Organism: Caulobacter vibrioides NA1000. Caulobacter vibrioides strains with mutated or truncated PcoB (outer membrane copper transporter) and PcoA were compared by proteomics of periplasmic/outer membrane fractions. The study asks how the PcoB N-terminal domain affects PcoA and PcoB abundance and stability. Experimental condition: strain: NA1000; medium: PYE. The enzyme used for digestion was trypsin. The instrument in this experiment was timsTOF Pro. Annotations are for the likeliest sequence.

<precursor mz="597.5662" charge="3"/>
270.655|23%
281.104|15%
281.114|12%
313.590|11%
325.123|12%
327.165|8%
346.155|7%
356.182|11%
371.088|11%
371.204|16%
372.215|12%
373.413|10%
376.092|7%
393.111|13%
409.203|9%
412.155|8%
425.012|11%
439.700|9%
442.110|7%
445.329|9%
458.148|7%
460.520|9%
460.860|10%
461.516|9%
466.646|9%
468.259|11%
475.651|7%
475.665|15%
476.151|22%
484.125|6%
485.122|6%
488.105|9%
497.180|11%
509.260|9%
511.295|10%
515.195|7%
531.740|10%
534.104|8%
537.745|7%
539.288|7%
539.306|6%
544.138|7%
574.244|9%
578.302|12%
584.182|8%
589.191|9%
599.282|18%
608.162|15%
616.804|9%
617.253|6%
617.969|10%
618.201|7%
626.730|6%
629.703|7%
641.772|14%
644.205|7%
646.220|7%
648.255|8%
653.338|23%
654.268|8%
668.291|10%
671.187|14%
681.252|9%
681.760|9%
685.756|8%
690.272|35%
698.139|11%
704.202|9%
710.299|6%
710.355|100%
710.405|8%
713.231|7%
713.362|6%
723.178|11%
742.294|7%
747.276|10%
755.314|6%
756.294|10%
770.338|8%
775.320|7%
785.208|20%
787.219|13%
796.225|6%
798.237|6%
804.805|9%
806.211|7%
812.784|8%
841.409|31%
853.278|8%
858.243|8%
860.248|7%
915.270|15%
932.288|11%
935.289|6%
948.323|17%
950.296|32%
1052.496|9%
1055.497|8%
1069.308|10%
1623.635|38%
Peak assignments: b10 (710.355) | b17 2+ (690.272) | y9 (950.296) | b11 (841.409) | b9 (653.338) | b5 (371.204) | y5 (608.162) | y2 (281.114) | b8-H2O (578.302) | y9-H2O (932.288) | b6 (468.259) | b18-NH3 2+ (747.276) | b14 (1052.496) | b19-NH3 2+ (804.805) | b17-NH3 2+ (681.760) | y3 (412.155) | b7 (539.288) | y7 (796.225)
Candidates, best first:
1. KGGGAPAGGGMPGGMGDMDF with an aluminium ion in place of three protons (+23.958 Da); the site is not settled | 0.90
Organism: Caulobacter vibrioides
Measured neutral mass: 1789.677 Da